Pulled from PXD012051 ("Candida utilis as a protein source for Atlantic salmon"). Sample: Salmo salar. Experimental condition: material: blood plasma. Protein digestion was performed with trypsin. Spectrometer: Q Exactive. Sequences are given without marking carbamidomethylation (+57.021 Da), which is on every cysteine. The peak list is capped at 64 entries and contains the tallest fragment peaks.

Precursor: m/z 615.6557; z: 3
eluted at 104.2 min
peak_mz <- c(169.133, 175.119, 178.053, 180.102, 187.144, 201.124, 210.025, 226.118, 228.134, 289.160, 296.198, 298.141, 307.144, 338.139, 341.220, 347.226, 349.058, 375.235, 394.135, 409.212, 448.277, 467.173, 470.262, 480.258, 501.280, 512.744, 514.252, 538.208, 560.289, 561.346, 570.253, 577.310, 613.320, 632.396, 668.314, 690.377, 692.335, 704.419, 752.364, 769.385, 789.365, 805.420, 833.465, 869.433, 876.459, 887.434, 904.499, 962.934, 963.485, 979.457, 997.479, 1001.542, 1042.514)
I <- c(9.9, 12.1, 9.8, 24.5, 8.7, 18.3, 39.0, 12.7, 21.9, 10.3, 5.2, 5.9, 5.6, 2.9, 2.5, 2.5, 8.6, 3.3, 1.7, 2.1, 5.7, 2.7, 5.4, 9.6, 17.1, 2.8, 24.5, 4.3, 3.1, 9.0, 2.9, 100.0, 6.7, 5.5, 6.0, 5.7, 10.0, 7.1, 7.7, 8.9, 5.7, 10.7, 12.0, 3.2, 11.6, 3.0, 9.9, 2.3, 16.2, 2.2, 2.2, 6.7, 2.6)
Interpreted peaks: 175.119 is y1+, 201.124 is internal-LS, 228.134 is b2+, 289.160 is y5++, 341.220 is b3+, 470.262 is b4+, 480.258 is y4+, 560.289 is y5-NH3+, 577.310 is y5+, 692.335 is y6+, 752.364 is b7-NH3+, 769.385 is b7+, 805.420 is y7+, 876.459 is y8+, 963.485 is y9+
Peptide call: LNLEGNQLSALDPSAFR
Conf.: 99%
Could also be: none
Chemical formula: C80H129N23O27; Precursor mass error: +1.3 ppm; Explained intensity: 46%; Bond coverage: 11 of 16; Protein: Leucine-rich alpha-2-glycoprotein isoform X1 (LOC106571173, A0A1S3M888); Neutral mass: 1843.945 Da; Order taken from the database: L1-N2, G5-Q7, S14-F16